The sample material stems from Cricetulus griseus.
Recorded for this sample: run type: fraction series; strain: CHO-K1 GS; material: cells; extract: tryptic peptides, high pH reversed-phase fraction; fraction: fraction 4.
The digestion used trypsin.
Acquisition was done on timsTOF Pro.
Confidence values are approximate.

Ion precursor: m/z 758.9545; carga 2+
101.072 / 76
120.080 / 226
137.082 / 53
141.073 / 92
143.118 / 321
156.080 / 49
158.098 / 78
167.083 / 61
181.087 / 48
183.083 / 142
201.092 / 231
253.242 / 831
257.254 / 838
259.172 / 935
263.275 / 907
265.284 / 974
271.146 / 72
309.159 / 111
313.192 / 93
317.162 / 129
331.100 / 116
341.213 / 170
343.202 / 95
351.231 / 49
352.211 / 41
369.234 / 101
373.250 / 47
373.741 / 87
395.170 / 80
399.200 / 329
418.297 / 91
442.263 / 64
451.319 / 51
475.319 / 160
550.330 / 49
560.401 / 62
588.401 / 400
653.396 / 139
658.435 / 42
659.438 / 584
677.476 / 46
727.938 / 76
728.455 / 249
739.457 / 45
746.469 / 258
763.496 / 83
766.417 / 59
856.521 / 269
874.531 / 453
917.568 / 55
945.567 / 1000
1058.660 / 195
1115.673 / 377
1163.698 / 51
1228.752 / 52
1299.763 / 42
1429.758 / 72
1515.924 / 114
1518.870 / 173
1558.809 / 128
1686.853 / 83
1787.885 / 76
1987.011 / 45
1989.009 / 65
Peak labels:
101.072	imm Q
418.297	b1
475.319	b2
560.401	a3
588.401	b3
659.438	b4
728.455	b5-H2O
746.469	b5
856.521	b6-H2O
874.531	b6
917.568	a7
945.567	b7
1058.660	b8
1115.673	b9
1228.752	b10
Possible identities:
1) [+304.2071]-IGIASQALGIAQA 98%
Chemical formula: C61[13C]7H118N16[15N]2O20
Calculated mass: 1515.8945 Da
Backbone bonds with an ion: 10 of 12
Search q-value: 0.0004
Taxon: Cricetulus griseus
Order not shown by the fragments: A11-A13